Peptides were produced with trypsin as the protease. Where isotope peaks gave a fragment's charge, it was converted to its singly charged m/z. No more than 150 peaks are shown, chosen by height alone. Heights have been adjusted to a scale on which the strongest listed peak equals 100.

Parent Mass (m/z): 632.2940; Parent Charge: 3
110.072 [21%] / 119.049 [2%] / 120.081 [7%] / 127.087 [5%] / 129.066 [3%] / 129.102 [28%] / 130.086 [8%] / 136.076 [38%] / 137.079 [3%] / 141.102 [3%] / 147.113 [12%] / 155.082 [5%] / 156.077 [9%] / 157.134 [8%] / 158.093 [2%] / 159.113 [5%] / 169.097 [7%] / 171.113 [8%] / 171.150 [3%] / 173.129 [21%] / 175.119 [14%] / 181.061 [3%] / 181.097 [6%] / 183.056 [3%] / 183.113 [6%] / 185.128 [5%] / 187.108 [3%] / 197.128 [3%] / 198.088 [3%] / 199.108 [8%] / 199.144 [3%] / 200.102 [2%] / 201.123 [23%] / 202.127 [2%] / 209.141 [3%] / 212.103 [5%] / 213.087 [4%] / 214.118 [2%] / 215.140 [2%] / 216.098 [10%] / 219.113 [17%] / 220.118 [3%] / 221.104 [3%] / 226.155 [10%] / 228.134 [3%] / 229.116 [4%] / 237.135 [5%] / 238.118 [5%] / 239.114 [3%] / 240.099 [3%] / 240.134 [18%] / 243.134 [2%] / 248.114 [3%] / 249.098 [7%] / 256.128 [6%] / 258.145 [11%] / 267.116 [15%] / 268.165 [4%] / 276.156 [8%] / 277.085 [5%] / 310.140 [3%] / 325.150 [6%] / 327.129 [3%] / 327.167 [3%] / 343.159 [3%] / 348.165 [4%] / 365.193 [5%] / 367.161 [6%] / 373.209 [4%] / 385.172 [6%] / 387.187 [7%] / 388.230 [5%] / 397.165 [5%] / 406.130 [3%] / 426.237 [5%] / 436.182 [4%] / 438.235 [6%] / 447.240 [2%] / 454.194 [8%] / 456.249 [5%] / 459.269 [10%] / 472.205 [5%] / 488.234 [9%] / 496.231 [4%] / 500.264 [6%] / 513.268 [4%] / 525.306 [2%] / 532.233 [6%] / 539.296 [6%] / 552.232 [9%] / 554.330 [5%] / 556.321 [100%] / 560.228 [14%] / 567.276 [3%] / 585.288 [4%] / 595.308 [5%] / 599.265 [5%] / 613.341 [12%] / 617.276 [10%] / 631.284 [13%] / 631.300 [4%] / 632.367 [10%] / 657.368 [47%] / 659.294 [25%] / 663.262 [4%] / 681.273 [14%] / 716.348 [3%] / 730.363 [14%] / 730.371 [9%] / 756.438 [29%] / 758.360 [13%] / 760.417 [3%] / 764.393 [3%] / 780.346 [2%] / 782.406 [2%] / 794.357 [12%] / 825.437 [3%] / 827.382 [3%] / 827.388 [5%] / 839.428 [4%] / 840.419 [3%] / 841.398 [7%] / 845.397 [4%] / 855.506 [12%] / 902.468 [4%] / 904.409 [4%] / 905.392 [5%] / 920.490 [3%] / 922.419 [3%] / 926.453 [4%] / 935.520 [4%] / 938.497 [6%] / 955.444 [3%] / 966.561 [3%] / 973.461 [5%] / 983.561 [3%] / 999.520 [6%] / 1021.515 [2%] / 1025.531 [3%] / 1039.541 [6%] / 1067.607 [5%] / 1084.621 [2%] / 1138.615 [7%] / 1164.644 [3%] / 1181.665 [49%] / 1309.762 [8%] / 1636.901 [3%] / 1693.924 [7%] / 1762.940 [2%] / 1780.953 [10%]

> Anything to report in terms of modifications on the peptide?
Yes, the following: oxidation on M12.

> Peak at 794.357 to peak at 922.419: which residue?
Between the peaks lies a gap of 128.062, matching glutamine (Q), for which the residue mass is 128.059.

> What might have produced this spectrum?
  YMQHVVSQQLEM(+15.99)EEK | very high

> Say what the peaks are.
y1 (147.113) | y2 (276.156) | y4 (552.232) | y5 (681.273) | y6 (794.357) | y7 (922.419) | b4 (560.228) | b5 (659.294) | b6 (758.360) | b7 (845.397) | b8 (973.461) | y1-18 (129.102) | y1-17 (130.086) | y2-18 (258.145) | y3-18 (387.187) | y4-64 (488.234) | y5-64 (617.276) | y5-18 (663.262) | y6-64 (730.363) | y7-18 (904.409) | y7-17 (905.392) | b7-18 (827.388) | b8-18 (955.444) | a2 (267.116) | a4 (532.233) | a5 (631.300) | a6 (730.371) | int(QHV) (365.193) | int(MQH) (397.165) | int(EM(+15.99)E) (406.130) | int(MQHV) (496.231) | immonium H (110.072) | immonium Y (136.076) | immonium Y iso1 (137.079)

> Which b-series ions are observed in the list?
b4, b5, b6, b7 and b8.

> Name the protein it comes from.
RNA-binding protein 28 isoform X1 (LOC118271412, A0A9R0DQS5, Spodoptera frugiperda), residues 235 to 249; number of other genes with the same peptide: 1.